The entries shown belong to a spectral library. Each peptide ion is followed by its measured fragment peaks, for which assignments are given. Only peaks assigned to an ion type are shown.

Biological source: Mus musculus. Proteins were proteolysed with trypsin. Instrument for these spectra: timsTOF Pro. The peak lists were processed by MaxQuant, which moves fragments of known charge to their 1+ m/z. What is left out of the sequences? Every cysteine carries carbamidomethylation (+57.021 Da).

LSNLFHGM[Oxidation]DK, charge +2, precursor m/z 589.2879
BEGIN PEAKS
[315.17,5] b3;
[402.20,7] y4-64;
[428.25,5] b4;
[466.20,16] y4;
[539.26,23] y5-64;
[585.25,6] y5-18;
[603.25,34] y5;
[686.33,20] y6-64;
[712.38,10] b6;
[750.32,52] y6;
[863.41,18] y7;
[977.45,35] y8;
[1046.47,13] y9-18;
[1064.48,52] y9;
[1177.57,100] p
END PEAKS
Conf.: confident

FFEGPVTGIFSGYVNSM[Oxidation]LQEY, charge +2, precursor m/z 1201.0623
BEGIN PEAKS
[371.19,26] int. LQE;
[421.17,23] y3-18;
[424.18,20] b3;
[439.18,31] y3;
[534.26,16] y4-18;
[552.27,20] y4;
[649.34,21] a6;
[677.33,40] b6;
[699.30,17] y5;
[778.37,24] b7;
[786.33,24] y6;
[900.38,45] y7;
[948.48,100] b9;
[1095.54,29] b10;
[1831.84,20] b17-18;
[1849.85,16] b17;
[2220.01,49] b20
END PEAKS
Conf.: fairly confident

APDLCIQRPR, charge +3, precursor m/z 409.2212
BEGIN PEAKS
[213.09,2] int. PD;
[272.17,2] y2;
[428.27,2] y3;
[539.30,12] y4-17;
[556.33,2] y4;
[652.39,5] y5-17;
[669.41,3] y5;
[812.42,13] y6-17;
[829.44,8] y6;
[942.53,41] y7;
[1040.53,4] y8-17;
[1057.55,100] y8;
[1137.57,3] y9-17;
[1154.61,35] y9
END PEAKS
Conf.: confident